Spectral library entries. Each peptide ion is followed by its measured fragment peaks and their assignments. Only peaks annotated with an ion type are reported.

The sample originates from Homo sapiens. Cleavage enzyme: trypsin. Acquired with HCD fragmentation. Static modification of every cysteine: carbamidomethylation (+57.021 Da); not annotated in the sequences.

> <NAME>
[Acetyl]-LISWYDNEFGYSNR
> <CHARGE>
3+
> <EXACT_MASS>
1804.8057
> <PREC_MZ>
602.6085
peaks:
• <p m="102.05" h="15"/> Imm-E
• <p m="120.08" h="48"/> Imm-F
• <p m="128.11" h="21"/> a1
• <p m="136.08" h="25"/> Imm-Y
• <p m="159.09" h="9"/> Imm-W
• <p m="175.12" h="11"/> y1
• <p m="230.08" h="4"/> internal DN
• <p m="241.19" h="24"/> a2
• <p m="244.09" h="4"/> internal NE
• <p m="246.12" h="8"/> internal SW-CO
• <p m="269.19" h="10"/> b2
• <p m="274.12" h="11"/> internal SW
• <p m="289.16" h="3"/> y2
• <p m="338.21" h="8"/> b3-H2O
• <p m="356.22" h="12"/> b3
• <p m="359.17" h="3"/> y3-NH3
• <p m="372.17" h="5"/> y6^2
• <p m="376.19" h="18"/> y3
• <p m="522.18" h="4"/> internal YDNE
• <p m="524.28" h="10"/> b4-H2O
• <p m="539.25" h="17"/> y4
• <p m="552.21" h="5"/> internal SWYD
• <p m="596.28" h="100"/> y5
• <p m="743.34" h="53"/> y6
• <p m="820.39" h="4"/> b6
• <p m="872.39" h="9"/> y7
• <p m="1063.47" h="7"/> b8
Reliability: 0.99

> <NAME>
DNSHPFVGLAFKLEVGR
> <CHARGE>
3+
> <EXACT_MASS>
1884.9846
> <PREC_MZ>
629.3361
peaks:
• <p m="102.06" h="6"/> Imm-E
• <p m="110.07" h="65"/> Imm-H
• <p m="120.08" h="74"/> Imm-F
• <p m="175.12" h="12"/> y1
• <p m="197.10" h="7"/> internal SH-CO
• <p m="217.13" h="18"/> internal PF-CO
• <p m="225.10" h="9"/> internal SH
• <p m="230.08" h="14"/> b2
• <p m="245.13" h="28"/> internal PF
• <p m="276.17" h="16"/> internal FK
• <p m="331.21" h="25"/> y3
• <p m="344.20" h="8"/> internal PFV
• <p m="351.22" h="9"/> y6^2
• <p m="401.22" h="16"/> internal PFVG
• <p m="424.76" h="8"/> y7^2
• <p m="426.18" h="34"/> a4
• <p m="436.16" h="8"/> b4-H2O
• <p m="454.17" h="37"/> b4
• <p m="460.25" h="50"/> y4
• <p m="523.97" h="7"/> y14^3
• <p m="524.31" h="8"/> y14^3+i
• <p m="545.33" h="7"/> y10^2
• <p m="573.34" h="100"/> y5
• <p m="594.87" h="9"/> y11^2
• <p m="595.36" h="10"/> y11^2+i
• <p m="623.66" h="16"/> precursor-NH3^3
• <p m="698.30" h="8"/> b6
• <p m="701.43" h="44"/> y6
• <p m="716.92" h="94"/> y13^2
• <p m="797.36" h="15"/> b7
• <p m="848.50" h="45"/> y7
• <p m="854.38" h="41"/> b8
• <p m="919.54" h="33"/> y8
• <p m="967.47" h="27"/> b9
• <p m="1038.50" h="34"/> b10
• <p m="1089.64" h="17"/> y10
Reliability: 0.99

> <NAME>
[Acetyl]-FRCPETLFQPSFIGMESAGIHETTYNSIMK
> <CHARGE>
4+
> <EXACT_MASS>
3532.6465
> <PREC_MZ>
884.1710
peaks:
• <p m="101.07" h="16"/> Imm-Q
• <p m="120.08" h="97"/> Imm-F
• <p m="136.08" h="8"/> Imm-Y
• <p m="147.11" h="11"/> y1
• <p m="185.09" h="8"/> internal PS
• <p m="276.13" h="22"/> internal FQ
• <p m="278.15" h="13"/> y2
• <p m="314.15" h="16"/> internal PSF-H2O
• <p m="332.16" h="13"/> internal PSF
• <p m="417.18" h="11"/> b6^2
• <p m="464.72" h="12"/> b7-H2O^2
• <p m="547.26" h="9"/> b8^2
• <p m="771.69" h="9"/> y21^3
• <p m="776.38" h="10"/> y14^2
• <p m="815.35" h="16"/> b6-H2O
• <p m="833.36" h="40"/> b6
• <p m="840.90" h="12"/> y15^2
• <p m="906.41" h="11"/> y16^2
• <p m="934.93" h="54"/> y17^2
• <p m="935.43" h="69"/> y17^2+i
• <p m="946.44" h="100"/> b7
• <p m="957.47" h="7"/> y8
• <p m="991.47" h="24"/> y18^2
• <p m="1064.99" h="22"/> y19^2
• <p m="1065.51" h="26"/> a8
• <p m="1086.51" h="11"/> y9
• <p m="1093.52" h="55"/> b8
• <p m="1108.53" h="10"/> y20^2
• <p m="1148.54" h="21"/> y21-NH3^2
• <p m="1157.04" h="98"/> y21^2
• <p m="1212.57" h="14"/> y22-NH3^2
• <p m="1221.07" h="7"/> y22^2
• <p m="1221.57" h="66"/> b9
• <p m="1224.55" h="10"/> b21^2
• <p m="1551.76" h="6"/> y14
• <p m="1680.79" h="7"/> y15
Reliability: 0.99

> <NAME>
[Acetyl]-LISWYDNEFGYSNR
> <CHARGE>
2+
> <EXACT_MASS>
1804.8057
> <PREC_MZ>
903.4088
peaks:
• <p m="128.11" h="62"/> a1
• <p m="136.08" h="3"/> Imm-Y
• <p m="159.09" h="21"/> Imm-W
• <p m="175.12" h="4"/> y1
• <p m="241.19" h="68"/> a2
• <p m="246.12" h="12"/> internal SW-CO
• <p m="251.17" h="7"/> b2-H2O
• <p m="269.19" h="28"/> b2
• <p m="274.12" h="15"/> internal SW
• <p m="289.16" h="3"/> y2
• <p m="338.21" h="25"/> b3-H2O
• <p m="356.22" h="29"/> b3
• <p m="376.19" h="16"/> y3
• <p m="437.18" h="2"/> internal SWY
• <p m="524.28" h="9"/> b4-H2O
• <p m="539.26" h="8"/> y4
• <p m="542.29" h="2"/> b4
• <p m="552.21" h="3"/> internal SWYD
• <p m="596.28" h="20"/> y5
• <p m="743.34" h="31"/> y6
• <p m="872.38" h="9"/> y7
• <p m="986.43" h="28"/> y8
• <p m="1084.43" h="6"/> y9-NH3
• <p m="1101.46" h="55"/> y9
• <p m="1246.51" h="3"/> y10-H2O
• <p m="1247.48" h="6"/> y10-NH3
• <p m="1264.52" h="70"/> y10
• <p m="1433.57" h="3"/> y11-NH3
• <p m="1450.60" h="25"/> y11
• <p m="1519.63" h="4"/> y12-H2O
• <p m="1520.61" h="9"/> y12-NH3
• <p m="1537.63" h="100"/> y12
• <p m="1650.70" h="4"/> y13
Reliability: 0.99